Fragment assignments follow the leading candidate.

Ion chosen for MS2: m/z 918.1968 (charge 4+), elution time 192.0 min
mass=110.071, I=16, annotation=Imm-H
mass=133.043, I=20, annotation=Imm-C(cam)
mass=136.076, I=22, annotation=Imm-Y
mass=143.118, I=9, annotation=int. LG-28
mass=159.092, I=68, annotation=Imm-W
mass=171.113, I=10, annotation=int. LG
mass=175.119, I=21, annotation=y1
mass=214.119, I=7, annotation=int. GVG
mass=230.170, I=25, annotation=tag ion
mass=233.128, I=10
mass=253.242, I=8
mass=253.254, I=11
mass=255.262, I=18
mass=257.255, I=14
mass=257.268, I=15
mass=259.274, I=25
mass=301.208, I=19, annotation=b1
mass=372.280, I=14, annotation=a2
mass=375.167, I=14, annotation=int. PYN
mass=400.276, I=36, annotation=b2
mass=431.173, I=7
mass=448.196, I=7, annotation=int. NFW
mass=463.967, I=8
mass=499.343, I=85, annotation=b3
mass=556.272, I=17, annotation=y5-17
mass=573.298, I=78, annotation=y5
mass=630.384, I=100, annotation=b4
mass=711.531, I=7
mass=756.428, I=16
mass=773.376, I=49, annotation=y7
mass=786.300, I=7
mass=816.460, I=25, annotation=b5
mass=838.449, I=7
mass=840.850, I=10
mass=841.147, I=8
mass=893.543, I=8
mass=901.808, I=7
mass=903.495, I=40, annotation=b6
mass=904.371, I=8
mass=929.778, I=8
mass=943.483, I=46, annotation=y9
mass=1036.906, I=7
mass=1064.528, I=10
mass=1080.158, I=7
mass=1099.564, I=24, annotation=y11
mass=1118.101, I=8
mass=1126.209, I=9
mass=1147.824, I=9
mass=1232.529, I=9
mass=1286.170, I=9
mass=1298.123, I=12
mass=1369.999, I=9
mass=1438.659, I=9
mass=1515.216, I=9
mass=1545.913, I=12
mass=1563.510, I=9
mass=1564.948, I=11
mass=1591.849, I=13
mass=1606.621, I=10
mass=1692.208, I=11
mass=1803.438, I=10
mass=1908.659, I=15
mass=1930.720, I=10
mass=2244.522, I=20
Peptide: [+229.1629]-AVVMWSC[+57.0215]PYNFWWHSNYLGVGLAEPATER
Confidence in the match: 0.90
Modified residues: a TMT 6/10/11-plex tag on the N-terminus and carbamidomethylation on C7 | Mass error: +1.2 ppm | Backbone bonds with an ion: 11 of 28 | Order not fixed by the main ion series: C7-L18, G19-V20, G21-L22, A23-E24, P25-E28

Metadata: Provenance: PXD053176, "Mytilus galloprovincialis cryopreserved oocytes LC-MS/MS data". Sampled organism(s): Mytilus galloprovincialis. Sample conditions: material: oocytes; multiplexed conditions: seawater control, DMSO 1.5 M, ethylene glycol 1.5 M, each cryoprotectant with flash freezing or monitored slow freezing; fraction: 8. Cleaved with trypsin. Instrument = LTQ Orbitrap Elite.